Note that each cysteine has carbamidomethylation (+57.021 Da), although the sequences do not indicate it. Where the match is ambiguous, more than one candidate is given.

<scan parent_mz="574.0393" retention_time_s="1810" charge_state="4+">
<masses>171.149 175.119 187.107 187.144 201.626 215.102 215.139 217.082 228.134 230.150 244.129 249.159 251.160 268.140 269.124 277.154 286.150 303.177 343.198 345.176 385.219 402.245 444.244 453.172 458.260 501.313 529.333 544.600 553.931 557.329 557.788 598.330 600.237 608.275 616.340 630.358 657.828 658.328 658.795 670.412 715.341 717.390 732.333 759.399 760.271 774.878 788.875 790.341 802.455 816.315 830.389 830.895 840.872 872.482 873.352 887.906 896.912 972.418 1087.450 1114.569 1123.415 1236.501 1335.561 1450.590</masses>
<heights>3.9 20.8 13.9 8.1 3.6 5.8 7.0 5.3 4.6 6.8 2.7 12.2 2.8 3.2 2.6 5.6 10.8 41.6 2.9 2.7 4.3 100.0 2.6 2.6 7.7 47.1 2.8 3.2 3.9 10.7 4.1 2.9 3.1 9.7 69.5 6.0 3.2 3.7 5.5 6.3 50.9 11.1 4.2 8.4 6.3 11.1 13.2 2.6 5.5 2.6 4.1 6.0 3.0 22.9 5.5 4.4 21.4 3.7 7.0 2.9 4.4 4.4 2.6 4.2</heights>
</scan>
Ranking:
* ITKDVICFHAEDFTDVVQR	high
Modifications: only the fixed ones
Formula: C101H157N27O32S
Protein: Lysine-specific demethylase 9 (RSBN1, Q5VWQ0)
Protein's organism: Homo sapiens
Neutral mass: 2292.128 Da
Residues whose order the peaks leave open: I1-T2, K3-D4, C7-H9, A10-E11
Peak annotations: {"y1": 175.119, "int(DV-CO)": 187.107, "a2": 187.144, "y3²⁺": 201.626, "int(DV)": 215.102, "b2": 215.139, "int(TD)": 217.082, "int(VQ)": 228.134, "int(TK)": 230.150, "int(KD)": 244.129, "y4²⁺": 251.160, "y2-NH3": 286.150, "y2": 303.177, "int(KDV)": 343.198, "int(TKD)": 345.176, "y3-NH3": 385.219, "y3": 402.245, "int(TKDV)": 444.244, "int(HAED)": 453.172, "b4": 458.260, "y4": 501.313, "a5": 529.333, "b5": 557.329, "b9²⁺": 557.788, "y5-H2O": 598.330, "y5": 616.340, "b11²⁺": 657.828, "b11²⁺ 13C": 658.328, "b6": 670.412, "b12²⁺": 715.341, "y6": 717.390, "b13²⁺": 788.875, "b14-H2O²⁺": 830.389, "b14-H2O²⁺ 13C": 830.895, "b15-H2O²⁺": 887.906, "b15²⁺": 896.912, "b9": 1114.569}

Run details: Derived from Homo sapiens. The study maps the protein interaction partners of MAGED2 in HEK293T cells using three different strategies. One strategy compares immunoprecipitations of wild-type MAGED2 and the R446C variant against control immunoprecipitations in triplicate. Digestion of the proteins employed trypsin. Fragmentation was carried out by HCD.